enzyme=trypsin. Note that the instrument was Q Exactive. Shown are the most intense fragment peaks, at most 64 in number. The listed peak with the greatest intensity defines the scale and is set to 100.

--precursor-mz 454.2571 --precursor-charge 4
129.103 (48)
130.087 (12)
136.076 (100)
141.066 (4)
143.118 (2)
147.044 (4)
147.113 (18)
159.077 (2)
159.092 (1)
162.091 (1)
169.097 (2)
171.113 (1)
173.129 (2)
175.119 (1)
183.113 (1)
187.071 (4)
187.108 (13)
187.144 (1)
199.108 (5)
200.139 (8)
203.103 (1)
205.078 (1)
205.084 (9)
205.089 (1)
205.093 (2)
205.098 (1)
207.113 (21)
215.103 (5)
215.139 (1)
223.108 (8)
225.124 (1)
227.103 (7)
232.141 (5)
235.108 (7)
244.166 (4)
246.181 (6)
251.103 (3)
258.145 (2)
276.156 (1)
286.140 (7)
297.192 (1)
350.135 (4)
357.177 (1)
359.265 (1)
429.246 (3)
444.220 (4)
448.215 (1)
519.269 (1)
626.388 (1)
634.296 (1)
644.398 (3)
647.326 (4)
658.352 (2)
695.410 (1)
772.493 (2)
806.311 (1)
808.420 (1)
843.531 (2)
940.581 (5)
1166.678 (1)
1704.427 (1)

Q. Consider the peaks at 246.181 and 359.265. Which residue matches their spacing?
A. Gap: 113.084 | Match: leucine or isoleucine (L/I) | Residue mass: 113.084

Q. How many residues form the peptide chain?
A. It contains 17 residues.

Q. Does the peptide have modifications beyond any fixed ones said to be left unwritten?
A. No, none.

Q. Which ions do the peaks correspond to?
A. y1 +K = 147.11 | y2 +V = 246.18 | y3 +L = 359.27 | y6 +GEV = 644.40 | y7 +K = 772.49 | y8 +A = 843.53 | y9 +P = 940.58 | y11 +PE = 1166.68 | b2 +YA = 235.11 | b3 +D = 350.14 | y1-H2O = 129.10 | y1-NH3 = 130.09 | y6-H2O = 626.39 | a2 = 207.11 | internal VA-CO = 143.12 | internal AD-CO = 159.08 | internal PA = 169.10 | internal VA = 171.11 | internal AD = 187.07 | internal DV-CO = 187.11 | internal PE-CO = 199.11 | internal AK = 200.14 | internal DV = 215.10 | internal PE = 227.10 | internal ADV = 286.14 | internal AKP = 297.19 | internal ADVA = 357.18 | imm Y = 136.08

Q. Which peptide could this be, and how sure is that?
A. YADVAKPEPAKGEVLVK
ID confidence: 99%

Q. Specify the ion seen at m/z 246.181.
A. The peak at m/z 246.181 is the ion y2, which here means the last 2 residues (VK), charge 1+.

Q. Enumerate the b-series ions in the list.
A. b2 and b3.